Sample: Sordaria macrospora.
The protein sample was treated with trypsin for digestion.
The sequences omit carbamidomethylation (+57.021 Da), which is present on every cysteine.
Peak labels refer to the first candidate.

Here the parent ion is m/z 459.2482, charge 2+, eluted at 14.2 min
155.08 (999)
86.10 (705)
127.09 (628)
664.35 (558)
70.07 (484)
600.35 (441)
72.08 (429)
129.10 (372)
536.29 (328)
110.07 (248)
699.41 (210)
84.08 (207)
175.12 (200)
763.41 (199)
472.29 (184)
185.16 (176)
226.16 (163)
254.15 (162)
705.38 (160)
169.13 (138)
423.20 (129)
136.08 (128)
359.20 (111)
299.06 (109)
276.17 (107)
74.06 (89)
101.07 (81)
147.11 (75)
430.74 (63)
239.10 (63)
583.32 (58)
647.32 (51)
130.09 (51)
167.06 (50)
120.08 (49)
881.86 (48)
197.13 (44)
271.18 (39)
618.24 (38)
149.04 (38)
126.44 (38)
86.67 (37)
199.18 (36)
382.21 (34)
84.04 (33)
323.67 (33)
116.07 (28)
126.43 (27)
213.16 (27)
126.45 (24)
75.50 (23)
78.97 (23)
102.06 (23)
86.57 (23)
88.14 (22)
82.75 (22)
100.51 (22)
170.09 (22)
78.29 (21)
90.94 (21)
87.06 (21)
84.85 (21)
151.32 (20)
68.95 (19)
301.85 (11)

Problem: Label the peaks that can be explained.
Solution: y1 (175.12) | y2 (276.17) | y3 (423.20) | y4 (536.29) | y5 (664.35) | y6 (763.41) | y7++ (430.74) | b2 (155.08) | b3 (254.15) | b4 (382.21) | y3-CH4SO (359.20) | y4-CH4SO (472.29) | y5-CH4SO (600.35) | y5-NH3 (647.32) | y5-H2O++ (323.67) | y6-CH4SO (699.41) | a2 (127.09) | a3 (226.16) | int PV-CO (169.13) | int PV (197.13) | immonium P (70.07) | immonium V (72.08) | immonium T (74.06) | immonium Q-NH3 (84.04) | immonium L/I (86.10) | immonium Q (101.07)

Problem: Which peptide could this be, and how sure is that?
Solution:
1. GPVQIM[Oxidation]TR 0.99

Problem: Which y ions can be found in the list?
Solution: y1, y2, y3, y4, y5, y6 and y7.

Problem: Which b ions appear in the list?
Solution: b2, b3 and b4.

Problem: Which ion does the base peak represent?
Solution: At m/z 155.08 the ion is b2, which denotes the first 2 residues (GP), charge 1+.

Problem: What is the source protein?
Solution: DNA-directed RNA polymerase subunit beta (SMACR_08679, A0A8S8ZMF5), residues 1157 to 1164.